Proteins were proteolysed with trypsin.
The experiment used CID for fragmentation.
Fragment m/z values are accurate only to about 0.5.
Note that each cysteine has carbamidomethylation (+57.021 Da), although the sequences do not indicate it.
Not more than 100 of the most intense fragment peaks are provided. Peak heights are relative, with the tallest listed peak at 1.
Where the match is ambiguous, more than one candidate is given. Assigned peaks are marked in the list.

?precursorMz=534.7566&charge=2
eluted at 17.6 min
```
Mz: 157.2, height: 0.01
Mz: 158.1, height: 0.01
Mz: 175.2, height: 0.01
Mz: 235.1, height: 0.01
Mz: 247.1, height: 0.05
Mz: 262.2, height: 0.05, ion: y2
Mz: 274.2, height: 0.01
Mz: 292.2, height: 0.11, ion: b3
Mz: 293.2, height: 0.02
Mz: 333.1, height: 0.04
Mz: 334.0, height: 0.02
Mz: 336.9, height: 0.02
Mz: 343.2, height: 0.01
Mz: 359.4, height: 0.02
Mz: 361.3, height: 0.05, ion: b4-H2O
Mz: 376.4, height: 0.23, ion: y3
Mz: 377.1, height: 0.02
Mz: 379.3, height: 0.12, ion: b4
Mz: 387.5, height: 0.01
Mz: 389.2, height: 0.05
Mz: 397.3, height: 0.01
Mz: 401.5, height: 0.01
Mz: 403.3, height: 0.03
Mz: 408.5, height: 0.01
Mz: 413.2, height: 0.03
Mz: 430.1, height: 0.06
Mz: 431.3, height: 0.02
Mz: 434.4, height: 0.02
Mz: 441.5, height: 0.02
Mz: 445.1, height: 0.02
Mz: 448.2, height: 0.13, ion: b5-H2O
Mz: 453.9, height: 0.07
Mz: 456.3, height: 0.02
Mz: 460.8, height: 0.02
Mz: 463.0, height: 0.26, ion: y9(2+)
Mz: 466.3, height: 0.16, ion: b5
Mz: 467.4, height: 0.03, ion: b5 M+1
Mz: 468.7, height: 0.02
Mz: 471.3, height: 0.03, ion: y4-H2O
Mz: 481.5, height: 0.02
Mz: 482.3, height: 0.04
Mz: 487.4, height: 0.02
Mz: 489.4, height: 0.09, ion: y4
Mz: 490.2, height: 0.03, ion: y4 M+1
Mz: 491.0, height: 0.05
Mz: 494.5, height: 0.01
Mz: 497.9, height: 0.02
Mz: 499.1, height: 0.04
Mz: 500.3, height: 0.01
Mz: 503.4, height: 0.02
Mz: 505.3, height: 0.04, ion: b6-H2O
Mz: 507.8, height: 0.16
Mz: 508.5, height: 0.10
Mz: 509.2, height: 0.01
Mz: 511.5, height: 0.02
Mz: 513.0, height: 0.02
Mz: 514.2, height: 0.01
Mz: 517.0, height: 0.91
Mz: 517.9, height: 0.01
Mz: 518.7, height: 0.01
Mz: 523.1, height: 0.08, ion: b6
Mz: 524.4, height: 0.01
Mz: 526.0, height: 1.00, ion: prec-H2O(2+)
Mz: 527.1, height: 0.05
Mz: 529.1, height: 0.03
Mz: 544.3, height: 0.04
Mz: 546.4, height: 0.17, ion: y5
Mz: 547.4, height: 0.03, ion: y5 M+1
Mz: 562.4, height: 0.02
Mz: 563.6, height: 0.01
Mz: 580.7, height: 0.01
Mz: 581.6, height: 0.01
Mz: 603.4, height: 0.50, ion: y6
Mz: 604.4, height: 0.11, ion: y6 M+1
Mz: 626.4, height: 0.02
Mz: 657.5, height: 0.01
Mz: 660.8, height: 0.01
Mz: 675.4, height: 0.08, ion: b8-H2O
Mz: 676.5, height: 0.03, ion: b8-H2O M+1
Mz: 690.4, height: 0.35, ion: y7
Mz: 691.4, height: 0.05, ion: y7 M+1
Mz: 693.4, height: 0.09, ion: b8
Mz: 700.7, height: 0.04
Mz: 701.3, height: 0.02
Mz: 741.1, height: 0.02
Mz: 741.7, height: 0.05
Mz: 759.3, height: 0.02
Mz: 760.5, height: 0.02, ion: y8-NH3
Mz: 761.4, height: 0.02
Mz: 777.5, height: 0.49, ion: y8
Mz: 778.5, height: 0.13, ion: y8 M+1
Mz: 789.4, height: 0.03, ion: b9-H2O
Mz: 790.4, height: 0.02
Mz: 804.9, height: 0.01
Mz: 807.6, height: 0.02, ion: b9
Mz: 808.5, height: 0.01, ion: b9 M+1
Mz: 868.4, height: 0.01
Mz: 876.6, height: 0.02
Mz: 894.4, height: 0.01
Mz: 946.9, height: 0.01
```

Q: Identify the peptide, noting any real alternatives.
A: SGFSSGGLNSR
Confidence: 99%

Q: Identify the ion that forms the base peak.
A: For m/z 526.0, the assignment is prec-H2O(2+): the whole peptide after loss of water.

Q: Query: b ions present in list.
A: b3, b4, b5, b6, b8 and b9.